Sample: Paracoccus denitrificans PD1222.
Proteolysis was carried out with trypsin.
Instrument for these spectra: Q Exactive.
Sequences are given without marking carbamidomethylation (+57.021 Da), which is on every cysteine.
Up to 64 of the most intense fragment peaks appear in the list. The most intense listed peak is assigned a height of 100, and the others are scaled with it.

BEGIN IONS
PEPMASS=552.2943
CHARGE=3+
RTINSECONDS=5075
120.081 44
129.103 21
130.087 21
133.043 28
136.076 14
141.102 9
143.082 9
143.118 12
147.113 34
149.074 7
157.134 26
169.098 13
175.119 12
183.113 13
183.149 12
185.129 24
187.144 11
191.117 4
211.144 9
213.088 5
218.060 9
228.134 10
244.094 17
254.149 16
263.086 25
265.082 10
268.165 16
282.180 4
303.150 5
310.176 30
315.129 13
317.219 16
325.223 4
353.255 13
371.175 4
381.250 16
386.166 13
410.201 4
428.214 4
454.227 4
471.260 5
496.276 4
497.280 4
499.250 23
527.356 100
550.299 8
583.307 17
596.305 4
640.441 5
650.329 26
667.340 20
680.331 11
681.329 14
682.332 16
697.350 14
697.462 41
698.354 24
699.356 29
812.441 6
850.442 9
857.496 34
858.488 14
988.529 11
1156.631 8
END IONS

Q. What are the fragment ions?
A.
y1 +K: 147.113
y3 +GI: 317.219
y5 +PL: 527.356
y6 +I: 640.441
y7 +G: 697.462
y8 +C: 857.496
y9 +M: 988.529
y11 +PA: 1156.631
b2 +IA: 185.129
b5 +AGD: 428.214
b6 +A: 499.250
b7 +P: 596.305
b8 +A: 667.340
y1-H2O: 129.103
y1-NH3: 130.087
b5-H2O: 410.201
a2: 157.134
a6: 471.260
int. AGD: 244.094
int. GIP: 268.165
int. AAGD: 315.129
int. APAM: 371.175
int. GIPL: 381.250
imm. C(cam): 133.043

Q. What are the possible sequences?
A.
#1 IAAGDAPAMCGIPLGIK | 99%

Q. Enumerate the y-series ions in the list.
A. y1, y3, y5, y6, y7, y8, y9 and y11.

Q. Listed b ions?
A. b2, b5, b6, b7 and b8.